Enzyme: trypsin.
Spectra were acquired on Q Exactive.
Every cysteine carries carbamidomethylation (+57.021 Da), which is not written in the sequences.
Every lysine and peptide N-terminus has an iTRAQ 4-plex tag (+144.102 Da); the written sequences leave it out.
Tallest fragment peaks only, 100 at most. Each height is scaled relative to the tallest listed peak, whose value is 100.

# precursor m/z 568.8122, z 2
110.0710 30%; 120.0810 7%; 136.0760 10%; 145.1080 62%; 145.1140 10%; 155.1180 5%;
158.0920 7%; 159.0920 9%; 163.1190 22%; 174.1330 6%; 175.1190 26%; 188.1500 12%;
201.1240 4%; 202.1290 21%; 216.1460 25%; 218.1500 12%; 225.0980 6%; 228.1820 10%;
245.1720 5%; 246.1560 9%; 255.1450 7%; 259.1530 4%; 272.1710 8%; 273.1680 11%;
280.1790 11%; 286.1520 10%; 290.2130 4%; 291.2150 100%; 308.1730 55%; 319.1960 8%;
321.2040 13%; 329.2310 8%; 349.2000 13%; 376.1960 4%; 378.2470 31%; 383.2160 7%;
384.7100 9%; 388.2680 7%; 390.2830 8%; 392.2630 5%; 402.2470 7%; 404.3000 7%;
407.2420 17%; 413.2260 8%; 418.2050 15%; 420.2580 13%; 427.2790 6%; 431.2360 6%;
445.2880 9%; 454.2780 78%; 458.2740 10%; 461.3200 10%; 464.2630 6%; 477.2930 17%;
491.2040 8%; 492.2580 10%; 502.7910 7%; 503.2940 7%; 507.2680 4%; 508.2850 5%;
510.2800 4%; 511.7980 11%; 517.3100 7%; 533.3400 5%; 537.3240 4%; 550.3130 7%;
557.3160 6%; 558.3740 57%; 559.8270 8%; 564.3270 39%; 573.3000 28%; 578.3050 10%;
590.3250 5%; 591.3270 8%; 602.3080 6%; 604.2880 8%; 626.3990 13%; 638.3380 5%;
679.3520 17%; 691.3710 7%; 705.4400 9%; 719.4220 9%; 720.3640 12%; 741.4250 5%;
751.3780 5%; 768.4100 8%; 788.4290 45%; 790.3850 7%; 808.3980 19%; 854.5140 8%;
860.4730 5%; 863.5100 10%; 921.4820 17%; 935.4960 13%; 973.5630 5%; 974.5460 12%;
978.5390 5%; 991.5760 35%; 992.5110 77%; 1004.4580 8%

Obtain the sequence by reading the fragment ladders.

The precursor, m/z 568.8122 with charge state 2+, has neutral mass 1135.610 Da.

Series: y; read from: C-terminus; start: water plus a proton (19.018):
y1 291.2150: +272.1972 = K(+144.10)
y2 378.2470: +87.0320 = S
y3 564.3270: +186.0800 = W
y4 679.3520: +115.0250 = D
y5 808.3980: +129.0460 = E
y6 921.4820: +113.0840 = L/I
Remainder from the last y ion to MH+: 215.14 = A with the terminal +144.10

b ladder, read from the N-terminal end, beginning with a proton (1.007):
b1 216.1460: +215.1387 = A with the terminal +144.10
b2 329.2310: +113.0850 = L/I
b3 458.2740: +129.0430 = E
b4 573.3000: +115.0260 = D
(MH+ - H2O) less the final b ion: 545.31 = an unread stretch

Match = AIEDWSK, mass (calc.) = 1135.612 Da. These steps cannot tell L from I.

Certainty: 0.99
What each peak is: 145.11 = tag ion; 159.09 = W immonium; 188.15 = a(1); 216.15 = b(1); 291.22 = y(1); 329.23 = b(2); 378.25 = y(2); 458.27 = b(3); 564.33 = y(3); 573.30 = b(4); 679.35 = y(4); 790.39 = y(5)-H2O; 808.40 = y(5); 921.48 = y(6)